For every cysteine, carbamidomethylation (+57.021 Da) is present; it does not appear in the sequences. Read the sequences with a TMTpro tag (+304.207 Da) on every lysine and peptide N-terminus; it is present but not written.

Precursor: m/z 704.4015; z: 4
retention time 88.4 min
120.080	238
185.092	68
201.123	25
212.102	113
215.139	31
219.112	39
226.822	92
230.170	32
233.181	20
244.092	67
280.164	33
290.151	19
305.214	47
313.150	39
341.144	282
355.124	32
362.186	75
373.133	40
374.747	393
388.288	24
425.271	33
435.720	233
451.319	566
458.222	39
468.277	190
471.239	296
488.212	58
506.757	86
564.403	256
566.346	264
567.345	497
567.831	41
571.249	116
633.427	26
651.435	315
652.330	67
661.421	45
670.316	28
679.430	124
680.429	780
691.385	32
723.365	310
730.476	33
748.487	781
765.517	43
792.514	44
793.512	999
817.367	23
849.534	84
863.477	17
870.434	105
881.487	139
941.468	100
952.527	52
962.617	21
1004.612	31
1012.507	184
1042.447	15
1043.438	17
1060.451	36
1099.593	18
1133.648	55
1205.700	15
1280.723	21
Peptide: YVILPNEFTVEGGELTPSLK, 0.99
Formula: C118[13C]14H210N24[15N]4O38; Precursor mass error: +2.0 ppm; Matched intensity: 68%; Bond coverage: 14 of 19; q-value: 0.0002; From protein: Long-chain fatty-acid-CoA ligase (Bd3149, Q6MIK6); Location: 555-574; Organism: Bdellovibrio bacteriovorus; Precursor neutral mass: 2813.577 Da; Order not shown by the fragments: P5-N6, T9-E11, G12-E14
Peaks accounted for: {"451.319": "y1", "564.403": "y2", "651.435": "y3", "748.487": "y4", "374.747": "y4(2+)", "849.534": "y5", "425.271": "y5(2+)", "962.617": "y6", "1205.700": "y9", "468.277": "b1", "567.345": "b2", "680.429": "b3", "793.512": "b4", "1004.612": "b6", "1133.648": "b7", "1280.723": "b8", "633.427": "y3-H2O", "730.476": "y4-H2O", "765.517": "a4", "185.092": "int(PS)", "201.123": "int(TV)", "212.102": "int(PN)", "215.139": "int(LT)", "244.092": "int(NE)", "341.144": "int(PNE)", "373.133": "int(EGGE)", "488.212": "int(PNEF)", "120.080": "imm. F", "305.214": "cleaved tag"}
Looks chimeric with: SMEAFAAFASDLDK (3+), giving y2 566.346, b3 652.330, y3 679.430, b4 723.365, b5 870.434, y5 881.487, b6 941.468, y6 952.527, b7 1012.507, y7 1099.593

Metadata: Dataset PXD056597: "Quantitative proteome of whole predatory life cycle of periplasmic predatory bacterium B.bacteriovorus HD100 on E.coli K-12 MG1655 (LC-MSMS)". The sample was sourced from Bdellovibrio bacteriovorus HD100. The sample: strain: HD100 and K-12 MG1655; material: cell pellet; genotype: wild type; medium: Ca/HEPES buffer. enzyme=trypsin. Acquisition was done on Orbitrap Fusion Lumos.